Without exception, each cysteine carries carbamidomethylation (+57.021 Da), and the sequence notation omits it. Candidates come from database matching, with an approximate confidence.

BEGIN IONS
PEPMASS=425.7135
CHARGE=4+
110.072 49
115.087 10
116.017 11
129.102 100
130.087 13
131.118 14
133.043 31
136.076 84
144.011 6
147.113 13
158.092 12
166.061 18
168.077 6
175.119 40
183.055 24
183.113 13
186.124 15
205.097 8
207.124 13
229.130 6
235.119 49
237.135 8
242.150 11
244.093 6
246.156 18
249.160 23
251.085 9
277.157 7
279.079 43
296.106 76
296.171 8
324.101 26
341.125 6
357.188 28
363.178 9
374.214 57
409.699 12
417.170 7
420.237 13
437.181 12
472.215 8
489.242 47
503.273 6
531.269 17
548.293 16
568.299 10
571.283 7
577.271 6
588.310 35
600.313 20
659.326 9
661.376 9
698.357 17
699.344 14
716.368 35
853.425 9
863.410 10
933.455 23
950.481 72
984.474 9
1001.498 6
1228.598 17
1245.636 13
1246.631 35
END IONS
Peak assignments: 110.072 is immonium H; 133.043 is a(1)+; 136.076 is immonium Y; 158.092 is y(1)-NH3+; 175.119 is y(1)+; 186.124 is int GK; 207.124 is int PH-CO; 229.130 is y(2)-NH3+; 235.119 is int PH; 242.150 is int LQ; 244.093 is int DQ; 246.156 is y(2)+; 249.160 is int YL-CO; 277.157 is int YL; 296.106 is a(2)+; 324.101 is b(2)+; 357.188 is y(3)-NH3+; 363.178 is int PHQ; 374.214 is y(3)+; 420.237 is int GKPH; 437.181 is b(3)+; 472.215 is y(4)-NH3+; 489.242 is y(4)+; 568.299 is y(10)++; 571.283 is y(5)-NH3+; 577.271 is int PHQVD; 588.310 is y(5)+; 698.357 is y(6)-H2O+; 699.344 is y(6)-NH3+; 716.368 is y(6)+; 853.425 is y(7)+; 933.455 is y(8)-NH3+; 950.481 is y(8)+; 984.474 is b(8)+; 1245.636 is y(11)-H2O+; 1246.631 is y(11)-NH3+
Potential peptides:
- CYLQGKPHQVDQAR | 99%
Modifications: only the fixed ones
Chemical formula: C72H114N24O22S
Theoretical neutral mass: 1698.8260 Da
Share of listed intensity explained: 68%
Order not shown by the fragments: C1-Y2, G5-K6

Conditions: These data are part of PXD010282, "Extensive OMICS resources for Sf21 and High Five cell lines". The study covers Spodoptera frugiperda and Trichoplusia ni. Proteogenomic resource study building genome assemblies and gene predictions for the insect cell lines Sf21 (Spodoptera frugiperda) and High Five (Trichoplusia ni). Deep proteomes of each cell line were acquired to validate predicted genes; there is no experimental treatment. Conditions of this sample: strain: Sf21; material: cells; extract: tryptic peptides, high pH reversed-phase prefractionated; method: MaxQuant Andromeda peak list, HCD FTMS. Digestion: trypsin. Fragment peaks have been charge-reduced to 1+ wherever their charge could be determined.